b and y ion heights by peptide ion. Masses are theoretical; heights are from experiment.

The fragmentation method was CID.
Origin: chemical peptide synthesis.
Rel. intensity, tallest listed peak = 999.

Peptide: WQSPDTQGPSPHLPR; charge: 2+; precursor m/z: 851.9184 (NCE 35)
[843.363,999] b7
[1301.660,868] y12
[694.849,823] y13^2+
[1388.692,613] y13
[1089.580,605] y10
[1431.665,575] b13
[860.474,566] y8
[651.333,471] y12^2+
[619.367,420] y5
[803.452,395] y7
[272.172,292] y2
[385.256,286] y3
[315.145,225] b2
[1318.581,219] b12
[988.532,161] y9
[706.399,153] y6
[402.177,152] b3
[402.230,152] y7^2+
[545.294,118] y10^2+
[614.257,116] b5
[602.807,95] y11^2+
[1084.469,90] b10
[758.879,80] y14^2+
[715.305,78] b6
[1204.607,68] y11
[522.315,67] y4
[900.385,39] b8
[1528.718,34] b14
[997.437,31] b9
[499.230,22] b4
[430.741,22] y8^2+
[716.336,15] b13^2+
[1181.522,4] b11

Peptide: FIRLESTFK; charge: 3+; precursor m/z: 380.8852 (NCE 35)
[440.748,999] y7^2+
[497.290,581] y8^2+
[497.771,350] b8^2+
[482.261,218] y4
[330.197,115] b5^2+
[261.160,90] b2
[362.697,44] y6^2+
[395.229,36] y3
[294.181,34] y2
[417.261,29] b3
[147.113,26] y1
[659.388,25] b5
[530.345,24] b4
[209.134,23] b3^2+
[265.676,22] b4^2+
[424.237,21] b7^2+
[847.467,21] b7
[611.304,20] y5
[241.634,17] y4^2+
[373.713,11] b6^2+
[724.388,8] y6
[198.118,6] y3^2+
[746.420,5] b6
[306.155,5] y5^2+

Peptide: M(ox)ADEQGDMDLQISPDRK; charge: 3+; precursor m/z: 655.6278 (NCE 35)
[873.902,999] y15^2+
[687.838,546] y12^2+
[602.326,429] y5
[816.388,335] y14^2+
[751.867,251] y13^2+
[909.420,218] y16^2+
[909.885,218] b16^2+
[478.780,138] y8^2+
[591.208,138] b5
[515.294,119] y4
[715.410,108] y6
[303.214,96] y2
[219.080,91] b2
[1009.324,85] b9
[334.107,74] b3
[536.293,71] y9^2+
[463.149,69] b4
[763.256,50] b7
[301.666,49] y5^2+
[843.468,43] y7
[1250.466,31] b11
[956.552,31] y8
[648.229,29] b6
[258.150,29] y4^2+
[358.208,28] y6^2+
[894.297,16] b8
[418.241,16] y3
[1363.550,15] b12
[422.238,14] y7^2+
[1122.408,13] b10
[1202.620,13] y10
[209.624,12] y3^2+
[1071.579,7] y9
[1374.668,4] y12
[659.327,3] y11^2+
[1317.647,2] y11

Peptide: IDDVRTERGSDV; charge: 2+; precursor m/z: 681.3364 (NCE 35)
[509.767,999] y9^2+
[622.797,699] b11^2+
[567.281,457] y10^2+
[460.233,222] y8^2+
[533.268,57] y5
[829.405,47] b7
[763.358,43] y7
[493.257,27] b8^2+
[565.283,23] b10^2+
[599.315,17] b5
[344.145,17] b3
[624.794,15] y11^2+
[415.206,15] b7^2+
[443.214,11] b4
[662.310,6] y6
[229.118,5] b2
[377.167,4] y4
[233.113,4] y2
[382.183,3] y7^2+
[700.362,2] b6
[1018.528,1] y9
[1133.555,1] y10
[1042.528,1] b9
[919.459,1] y8

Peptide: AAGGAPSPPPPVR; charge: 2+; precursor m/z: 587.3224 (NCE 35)
[846.483,999] y8
[423.745,344] y8^2+
[328.162,275] b5
[662.398,271] y6
[331.703,159] y6^2+
[512.246,117] b7
[516.285,62] y11^2+
[257.124,61] b4
[565.346,44] y5
[749.430,37] y7
[468.293,36] y4
[459.264,30] y9^2+
[425.214,22] b6
[706.352,19] b9
[999.526,14] b12
[371.240,13] y3
[609.299,12] b8
[917.520,12] y9
[551.804,9] y12^2+
[803.405,8] b10
[1031.563,8] y11
[375.219,6] y7^2+
[487.775,4] y10^2+
[974.542,3] y10
[200.103,2] b3
[175.119,2] y1
[274.187,1] y2
[900.457,1] b11

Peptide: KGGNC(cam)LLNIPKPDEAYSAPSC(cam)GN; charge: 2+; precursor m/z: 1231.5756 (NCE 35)
[970.514,999] b9
[1492.637,735] y14
[1928.953,599] b18
[534.198,522] y5
[1195.662,318] b11
[1407.741,312] b13
[517.219,237] b5
[1267.490,184] y12
[1770.884,170] b16
[743.387,158] b7
[857.430,154] b8
[1165.549,145] b22^2+
[1605.721,114] y15
[1607.821,109] b15
[1857.916,104] b17
[605.235,101] y6
[1167.528,99] y22^2+
[1137.038,94] b21^2+
[964.980,92] b18^2+
[1719.764,85] y16
[1536.784,81] b14
[1055.410,79] y10
[692.267,52] y7
[1067.567,52] b10
[855.330,50] y8
[926.367,48] y9
[630.303,48] b6
[1832.848,41] y17
[1395.584,35] y13
[1057.023,34] b20^2+
[1110.507,34] y20^2+
[1013.507,24] b19^2+
[598.334,22] b11^2+
[1053.485,18] y19^2+
[704.374,16] b13^2+
[885.946,16] b16^2+
[929.462,15] b17^2+
[698.296,13] y13^2+
[1170.437,12] y11
[1292.714,11] b12
[1945.932,10] y18
[437.145,9] y4
[350.113,7] y3
[973.470,7] y18^2+
[860.386,5] y16^2+
[804.414,5] b15^2+
[357.188,4] b4
[803.364,4] y15^2+

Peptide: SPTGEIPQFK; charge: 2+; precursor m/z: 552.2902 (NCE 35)
[519.293,999] y4
[818.441,500] y7
[585.288,349] b6
[632.377,342] y5
[919.488,323] y8
[508.774,220] y9^2+
[460.248,185] y8^2+
[472.204,175] b5
[761.419,163] y6
[185.092,72] b2
[957.468,69] b9
[294.181,59] y2
[810.399,51] b8
[286.140,42] b3
[343.161,31] b4
[422.240,25] y3
[682.341,11] b7
[1016.541,9] y9
[381.213,5] y6^2+

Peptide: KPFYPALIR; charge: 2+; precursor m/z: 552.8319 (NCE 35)
[488.784,999] y8^2+
[976.561,730] y8
[569.377,674] y5
[732.440,625] y6
[879.509,535] y7
[536.287,168] b4
[226.155,131] b2
[930.545,59] b8
[409.234,34] b7^2+
[175.119,32] y1
[373.223,31] b3
[817.461,24] b7
[285.192,23] y5^2+
[472.324,20] y4
[366.724,19] y6^2+
[401.287,10] y3
[288.203,9] y2
[440.258,8] y7^2+
[704.377,5] b6
[633.340,3] b5
[465.776,1] b8^2+
[317.173,1] b5^2+
[268.647,1] b4^2+

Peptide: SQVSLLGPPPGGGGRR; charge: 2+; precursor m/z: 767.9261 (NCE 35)
[660.381,999] y14^2+
[724.410,290] y15^2+
[753.411,261] y8
[907.486,219] y10
[850.464,198] y9
[610.847,175] y13^2+
[685.388,116] b7
[628.366,101] b6
[1020.570,100] y11
[454.246,97] y10^2+
[1360.733,93] b15
[976.546,87] b10
[567.331,74] y12^2+
[510.789,69] y11^2+
[656.359,68] y7
[879.493,67] b9
[425.736,61] y9^2+
[515.282,49] b5
[445.263,38] y4
[315.166,38] b3
[559.306,38] y6
[502.284,37] y5
[1204.632,37] b14
[377.209,29] y8^2+
[1133.654,23] y12
[1147.611,21] b13
[388.242,21] y3
[402.198,20] b4
[1033.568,19] b11
[1220.686,15] y13
[1319.754,15] y14
[331.220,9] y2
[216.098,7] b2
[1090.589,6] b12

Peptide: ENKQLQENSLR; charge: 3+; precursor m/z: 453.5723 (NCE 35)
[618.321,999] y5
[489.278,536] y4
[373.693,439] y6^2+
[375.235,290] y3
[309.664,153] y5^2+
[558.312,132] y9^2+
[430.235,126] y7^2+
[288.203,89] y2
[245.143,65] y4^2+
[371.198,57] b6^2+
[175.119,57] y1
[494.265,49] y8^2+
[613.330,47] b5
[746.379,46] y6
[244.093,31] b2
[592.799,26] b10^2+
[372.188,19] b3
[492.741,16] b8^2+
[500.246,9] b4
[188.121,5] y3^2+
[870.432,4] b7

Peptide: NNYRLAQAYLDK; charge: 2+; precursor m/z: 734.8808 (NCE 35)
[1094.538,999] b9
[931.474,974] b8
[1322.649,929] b11
[1207.622,850] b10
[860.437,643] b7
[538.287,448] y4
[609.324,446] y5
[375.224,437] y3
[262.140,341] y2
[548.258,274] b4
[661.342,262] b5
[921.504,259] y8
[604.315,199] b10^2+
[808.420,188] y7
[539.306,167] y9^2+
[392.156,152] b3
[466.241,146] b8^2+
[620.838,140] y10^2+
[1077.605,115] y9
[430.722,99] b7^2+
[461.256,68] y8^2+
[1240.668,59] y10
[229.093,36] b2
[369.195,33] y6^2+
[366.693,26] b6^2+

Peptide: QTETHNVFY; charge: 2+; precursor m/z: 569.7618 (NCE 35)
[479.225,999] b8^2+
[329.150,449] y2
[810.374,370] b7
[957.442,282] b8
[182.081,211] y1
[542.261,145] y4
[405.691,115] b7^2+
[505.733,95] y8^2+
[460.204,70] b4
[679.320,48] y5
[909.410,42] y7
[1010.458,36] y8
[780.367,26] y6
[390.687,24] y6^2+
[711.306,23] b6
[428.218,22] y3
[230.114,21] b2
[597.263,20] b5
[359.156,20] b3
[340.164,18] y5^2+
[455.209,18] y7^2+
[356.156,12] b6^2+
[299.135,6] b5^2+

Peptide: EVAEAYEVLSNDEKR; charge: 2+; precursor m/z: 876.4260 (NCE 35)
[748.358,999] y6
[861.442,930] y7
[1089.553,542] y9
[960.511,522] y8
[1252.617,464] y10
[762.370,462] y13^2+
[662.331,265] y11^2+
[661.326,265] y5
[1323.654,258] y11
[663.298,190] b6
[726.852,178] y12^2+
[792.341,174] b7
[1004.494,154] b9
[432.257,122] y3
[303.214,118] y2
[891.409,114] b8
[547.283,106] y4
[1091.526,104] b10
[626.812,72] y10^2+
[500.235,68] b5
[811.905,64] y14^2+
[1452.697,53] y12
[1449.638,48] b13
[429.198,48] b4
[1523.734,39] y13
[300.155,34] b3
[1320.595,25] b12
[1577.733,21] b14
[789.370,18] b14^2+
[1205.568,10] b11
[545.280,6] y9^2+

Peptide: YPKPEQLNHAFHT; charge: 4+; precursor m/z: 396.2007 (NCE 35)
[473.577,999] y12^3+
[597.289,158] y10^2+
[441.226,75] y11^3+
[488.246,65] b12^3+
[369.858,59] b9^3+
[475.230,44] y4
[420.212,32] y7^2+
[129.066,31] y2^2+
[554.283,27] b9^2+
[663.336,23] b11^2+
[484.241,13] y8^2+
[372.190,12] b6^2+
[404.193,11] y3
[306.648,11] y5^2+
[389.218,6] b3
[120.066,6] y1
[308.160,5] b5^2+
[261.123,5] b2
[612.289,4] y5
[257.124,4] y2
[485.753,4] b8^2+
[442.559,4] b11^3+
[589.801,3] b10^2+
[615.314,3] b5
[548.762,3] y9^2+
[238.119,2] y4^2+
[280.477,2] y7^3+
[726.332,2] y6
[428.732,2] b7^2+
[323.163,2] y8^3+
[709.862,1] y12^2+
[839.416,1] y7
[661.336,1] y11^2+
[743.372,1] b6
[856.456,1] b7
[967.474,1] y8
[398.528,1] y10^3+
[970.499,1] b8
[731.865,1] b12^2+